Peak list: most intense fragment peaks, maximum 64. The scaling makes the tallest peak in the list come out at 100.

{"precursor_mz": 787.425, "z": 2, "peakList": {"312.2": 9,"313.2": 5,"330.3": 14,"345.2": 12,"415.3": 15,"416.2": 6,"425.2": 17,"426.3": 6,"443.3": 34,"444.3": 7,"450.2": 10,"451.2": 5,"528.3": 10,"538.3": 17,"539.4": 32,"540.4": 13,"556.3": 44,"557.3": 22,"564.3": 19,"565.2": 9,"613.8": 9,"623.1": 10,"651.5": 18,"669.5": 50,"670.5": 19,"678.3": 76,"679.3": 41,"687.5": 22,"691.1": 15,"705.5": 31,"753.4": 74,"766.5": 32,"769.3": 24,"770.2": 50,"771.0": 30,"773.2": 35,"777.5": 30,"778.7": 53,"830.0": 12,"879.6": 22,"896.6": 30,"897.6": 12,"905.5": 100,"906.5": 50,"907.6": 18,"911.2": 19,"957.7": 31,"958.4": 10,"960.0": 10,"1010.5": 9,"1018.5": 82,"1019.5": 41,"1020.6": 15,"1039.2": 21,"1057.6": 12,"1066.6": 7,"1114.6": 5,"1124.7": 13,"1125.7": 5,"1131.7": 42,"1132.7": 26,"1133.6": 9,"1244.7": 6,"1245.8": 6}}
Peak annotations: 450.2 = y4; 564.3 = y5; 678.3 = y6; 905.5 = y8; 1018.5 = y9; 1131.7 = y10; 1244.7 = y11; 623.1 = y11(2+); 687.5 = y12(2+); 330.3 = b3; 443.3 = b4; 556.3 = b5; 669.5 = b6; 896.6 = b8; 1010.5 = b9; 1124.7 = b10; 345.2 = y3-H2O; 1114.6 = y10-NH3; 312.2 = b3-H2O; 425.2 = b4-H2O; 538.3 = b5-H2O; 651.5 = b6-H2O; 766.5 = b7-NH3; 879.6 = b8-NH3; 415.3 = a4; 528.3 = a5; 778.7 = p-H2O(2+); 557.3 = b5 isotope; 565.2 = y5 isotope; 670.5 = b6 isotope; 679.3 = y6 isotope; 897.6 = b8 isotope; 906.5 = y8 isotope; 1019.5 = y9 isotope; 1125.7 = b10 isotope; 1132.7 = y10 isotope; 1245.8 = y11 isotope
Peptide matches: {"LSEIILNINNSTS(fo)K": 0.35, "LSEIILNINNST(fo)SK": 0.25, "LSEIILNINNS(fo)TSK": 0.25}
These differ only in where the modification sits.
Protein match: SWI/SNF chromatin-remodeling complex subunit SWI1 (SWI1, P09547)
Location: 1207-1220
Protein's organism: Saccharomyces cerevisiae
Observed mass: 1572.835 Da

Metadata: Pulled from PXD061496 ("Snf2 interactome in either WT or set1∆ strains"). Taxonomy: Saccharomyces cerevisiae. Experimental condition: material: Snf2-GFP affinity purification; extract: GFP nanobody pull-down, in-gel trypsin digest. Proteolytic enzyme: trypsin. Instrument = Orbitrap Fusion. Expect fragment mass errors of up to 0.5 m/z.